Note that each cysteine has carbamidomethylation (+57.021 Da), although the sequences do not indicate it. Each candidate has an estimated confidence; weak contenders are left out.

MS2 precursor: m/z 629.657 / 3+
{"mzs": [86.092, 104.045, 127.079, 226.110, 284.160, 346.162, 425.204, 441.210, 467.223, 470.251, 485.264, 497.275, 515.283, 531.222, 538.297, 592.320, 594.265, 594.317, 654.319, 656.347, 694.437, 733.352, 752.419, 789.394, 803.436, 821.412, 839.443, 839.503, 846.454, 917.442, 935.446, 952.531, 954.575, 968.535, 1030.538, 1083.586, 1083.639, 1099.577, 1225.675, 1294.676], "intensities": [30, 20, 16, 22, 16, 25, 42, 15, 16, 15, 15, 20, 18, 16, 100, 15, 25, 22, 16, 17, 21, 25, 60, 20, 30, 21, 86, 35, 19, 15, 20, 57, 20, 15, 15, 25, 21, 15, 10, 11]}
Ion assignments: 538.297 (y4); 752.419 (y6 +TI); 952.531 (y8 +LS); 1083.586 (y9 +M); 1225.675 (y11 +AA); 733.352 (b8); 935.446 (b10 +AM); 531.222 (b6-H2O)
Rank 1: AM[Oxidation]TTGAIAAMLSTILYSR
Match probability: 0.90
Alternatives: none found
Modified residues: oxidation on M2
Explained intensity: 31%
Backbone bonds with an ion: 6 of 17
Protein: Proteasome subunit beta type-1 (PSMB1, P20618)
Measured neutral mass: 1885.949 Da
Residues the ladder does not order: A1-I7, L11-S12, T13-I14, L15-R18

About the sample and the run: The origin of the sample is Homo sapiens. Tryptic digest of 4 µg cell lysate injected directly onto a 2 m, 100 µm i.d. monolithic silica C18 capillary column; 8 h gradient at 500 nL/min; TripleTOF 5600; triplicate measurements. Experimental condition: strain: induced pluripotent stem cell line 606A1, passage 46; material: cell lysate. Proteins were subjected to digestion with trypsin. Recorded on TripleTOF 5600.